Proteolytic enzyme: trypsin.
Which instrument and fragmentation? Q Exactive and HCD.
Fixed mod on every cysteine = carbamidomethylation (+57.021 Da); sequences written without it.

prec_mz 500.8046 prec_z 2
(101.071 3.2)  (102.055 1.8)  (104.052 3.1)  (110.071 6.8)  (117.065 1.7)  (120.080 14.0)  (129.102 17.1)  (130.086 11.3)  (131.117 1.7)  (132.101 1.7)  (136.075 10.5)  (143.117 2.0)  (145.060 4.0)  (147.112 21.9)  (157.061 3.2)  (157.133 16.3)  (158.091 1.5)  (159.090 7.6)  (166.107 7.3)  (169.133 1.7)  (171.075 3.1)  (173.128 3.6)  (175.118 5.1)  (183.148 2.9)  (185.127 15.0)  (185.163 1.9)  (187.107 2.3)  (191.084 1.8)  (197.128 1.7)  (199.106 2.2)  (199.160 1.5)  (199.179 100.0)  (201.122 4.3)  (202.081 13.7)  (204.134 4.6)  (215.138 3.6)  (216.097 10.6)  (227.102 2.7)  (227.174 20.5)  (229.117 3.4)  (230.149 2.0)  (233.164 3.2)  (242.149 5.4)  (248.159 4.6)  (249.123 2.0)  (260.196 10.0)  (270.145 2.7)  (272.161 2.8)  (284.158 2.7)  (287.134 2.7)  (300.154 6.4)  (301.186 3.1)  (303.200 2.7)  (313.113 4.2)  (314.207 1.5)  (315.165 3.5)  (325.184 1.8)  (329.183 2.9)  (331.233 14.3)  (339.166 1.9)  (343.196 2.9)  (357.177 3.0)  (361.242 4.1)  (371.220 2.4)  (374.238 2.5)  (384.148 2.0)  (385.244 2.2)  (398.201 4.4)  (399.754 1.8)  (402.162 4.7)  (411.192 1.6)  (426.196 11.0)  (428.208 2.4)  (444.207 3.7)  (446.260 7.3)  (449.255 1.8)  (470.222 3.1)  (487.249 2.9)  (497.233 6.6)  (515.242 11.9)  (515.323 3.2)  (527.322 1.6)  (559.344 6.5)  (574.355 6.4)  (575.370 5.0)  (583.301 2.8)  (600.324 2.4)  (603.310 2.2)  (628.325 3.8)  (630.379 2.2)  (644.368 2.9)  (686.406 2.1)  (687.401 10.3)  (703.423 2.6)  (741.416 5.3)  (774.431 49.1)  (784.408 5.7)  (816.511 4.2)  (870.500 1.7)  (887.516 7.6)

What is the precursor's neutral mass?
A neutral mass of 999.595 Da follows from (m/z − 1.00728) × 2.

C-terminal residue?
It is lysine (K).

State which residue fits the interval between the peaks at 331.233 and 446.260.
Here the gap is 115.027, a match for aspartate (D) with its residue mass of 115.027.

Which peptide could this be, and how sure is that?
LLSGALDALK (99%)

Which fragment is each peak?
147.112 (y1); 260.196 (y2); 331.233 (y3); 446.260 (y4); 559.344 (y5); 630.379 (y6); 687.401 (y7); 774.431 (y8); 887.516 (y9); 227.174 (b2); 314.207 (b3); 741.416 (b8); 129.102 (y1-H2O); 130.086 (y1-NH3); 199.179 (a2); 117.065 (internal SG-CO); 145.060 (internal SG); 157.133 (internal AL-CO); 173.128 (internal LS-CO); 185.127 (internal AL); 201.122 (internal LS); 216.097 (internal SGA); 229.117 (internal LD); 242.149 (internal GAL); 300.154 (internal ALD); 329.183 (internal LSGA); 357.177 (internal GALD)

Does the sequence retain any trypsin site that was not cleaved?
None were missed.

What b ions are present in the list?
b2, b3 and b8.

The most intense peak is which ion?
What appears at m/z 199.179 is a2, namely the first 2 residues (LL), charge 1+, minus CO.

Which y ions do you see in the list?
y1, y2, y3, y4, y5, y6, y7, y8 and y9.